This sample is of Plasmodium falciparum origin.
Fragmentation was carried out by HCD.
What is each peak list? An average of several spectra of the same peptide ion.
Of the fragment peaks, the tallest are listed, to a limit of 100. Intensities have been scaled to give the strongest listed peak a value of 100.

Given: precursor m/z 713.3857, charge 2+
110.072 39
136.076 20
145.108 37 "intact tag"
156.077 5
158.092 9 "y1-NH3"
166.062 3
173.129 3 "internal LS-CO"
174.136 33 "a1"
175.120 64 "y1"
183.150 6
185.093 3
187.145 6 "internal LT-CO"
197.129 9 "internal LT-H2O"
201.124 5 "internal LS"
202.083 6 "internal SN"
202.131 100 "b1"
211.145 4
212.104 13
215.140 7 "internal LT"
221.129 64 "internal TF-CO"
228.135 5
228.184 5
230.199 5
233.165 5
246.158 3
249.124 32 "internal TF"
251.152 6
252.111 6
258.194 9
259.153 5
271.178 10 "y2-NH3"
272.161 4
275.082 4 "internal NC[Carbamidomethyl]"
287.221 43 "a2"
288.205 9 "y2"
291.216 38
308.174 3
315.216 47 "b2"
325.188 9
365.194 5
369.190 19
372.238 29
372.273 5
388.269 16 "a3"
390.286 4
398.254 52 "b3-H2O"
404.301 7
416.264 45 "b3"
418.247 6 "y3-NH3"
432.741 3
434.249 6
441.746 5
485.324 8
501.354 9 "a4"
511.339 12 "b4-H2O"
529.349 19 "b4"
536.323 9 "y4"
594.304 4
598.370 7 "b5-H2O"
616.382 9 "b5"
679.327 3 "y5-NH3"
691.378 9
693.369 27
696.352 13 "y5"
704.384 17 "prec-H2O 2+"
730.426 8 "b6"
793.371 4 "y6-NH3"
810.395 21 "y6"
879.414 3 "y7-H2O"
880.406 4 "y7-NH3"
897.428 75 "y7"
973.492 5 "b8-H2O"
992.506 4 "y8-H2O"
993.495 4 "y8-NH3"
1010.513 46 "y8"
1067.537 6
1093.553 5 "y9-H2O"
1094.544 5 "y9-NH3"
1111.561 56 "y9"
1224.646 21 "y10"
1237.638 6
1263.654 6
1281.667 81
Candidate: [iTRAQ4plex]-GLTLSNC[Carbamidomethyl]TFLR (prob. 0.99)
Modifications: an iTRAQ 4-plex tag on the N-terminus and carbamidomethylation on C7
Theoretical neutral mass: 1424.7568 Da
Backbone bonds with an ion: 9 of 10
Protein: Ubiquitin carboxyl-terminal hydrolase UCH54 (UCH54, Q8IIJ6)
Protein's organism: Plasmodium falciparum
Residues whose order the peaks leave open: T8-F9